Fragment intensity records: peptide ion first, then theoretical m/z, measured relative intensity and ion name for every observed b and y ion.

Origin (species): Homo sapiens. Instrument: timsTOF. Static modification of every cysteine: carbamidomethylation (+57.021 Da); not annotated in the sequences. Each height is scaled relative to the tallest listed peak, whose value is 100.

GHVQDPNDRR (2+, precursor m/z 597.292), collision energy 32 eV
<peaks>
- 863.364=100 "b8"
- 772.370=87 "y6"
- 657.343=72 "y5"
- 537.242=69 "b5"
- 331.220=63 "y2"
- 999.497=38 "y8"
</peaks>

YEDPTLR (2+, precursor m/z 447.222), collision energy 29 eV
<peaks>
- 486.303=100 "y4"
- 601.330=96 "y5"
- 389.251=76 "y3"
- 293.113=71 "b2"
- 730.373=66 "y6"
</peaks>

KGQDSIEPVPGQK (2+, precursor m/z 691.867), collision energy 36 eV
<peaks>
- 429.246=100 "y4"
- 625.367=50 "y6"
- 332.193=34 "y3"
- 954.489=32 "b9"
- 954.525=31 "y9"
- 629.325=25 "b6"
- 855.421=23 "b8"
- 1069.552=18 "y10"
- 758.368=14 "b7"
- 528.314=7 "y5"
- 1254.632=6 "y12"
</peaks>